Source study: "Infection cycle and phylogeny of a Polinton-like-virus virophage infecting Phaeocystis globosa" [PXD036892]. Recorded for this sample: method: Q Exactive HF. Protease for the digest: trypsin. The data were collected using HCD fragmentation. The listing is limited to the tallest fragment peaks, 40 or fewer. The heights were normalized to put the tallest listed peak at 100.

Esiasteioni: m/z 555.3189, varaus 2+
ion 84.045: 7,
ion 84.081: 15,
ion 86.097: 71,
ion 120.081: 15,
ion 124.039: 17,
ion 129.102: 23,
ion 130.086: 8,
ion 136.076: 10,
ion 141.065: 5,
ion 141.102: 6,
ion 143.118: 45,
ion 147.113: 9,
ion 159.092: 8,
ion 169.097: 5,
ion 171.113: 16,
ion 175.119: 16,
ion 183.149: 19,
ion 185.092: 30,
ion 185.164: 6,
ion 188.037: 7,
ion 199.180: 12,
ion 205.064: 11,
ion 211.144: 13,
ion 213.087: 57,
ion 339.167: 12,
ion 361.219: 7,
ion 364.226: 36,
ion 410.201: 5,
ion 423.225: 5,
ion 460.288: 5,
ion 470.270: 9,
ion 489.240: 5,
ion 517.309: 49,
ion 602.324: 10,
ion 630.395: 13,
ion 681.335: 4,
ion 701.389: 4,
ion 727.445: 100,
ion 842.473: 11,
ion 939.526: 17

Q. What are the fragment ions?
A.
immonium L/I	86.097
a(2)	143.118
b(2)	171.113
y(1)	175.119
PL-CO internal	183.149
PD-CO internal	185.092
PL internal	211.144
PD internal	213.087
y(3)	361.219
y(7)^2+	364.226
PDPL internal	423.225
y(4)	460.288
y(9)^2+	470.270
y(5)	517.309
y(6)	630.395
y(7)	727.445
y(8)	842.473
y(9)	939.526

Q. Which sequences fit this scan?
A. AVPDPLGVVSR [very strong]

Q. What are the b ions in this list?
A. b2.

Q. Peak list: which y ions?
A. y1, y3, y4, y5, y6, y7, y8 and y9.

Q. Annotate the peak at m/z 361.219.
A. It is y(3) at m/z 361.219: the last 3 residues (VSR), charge 1+.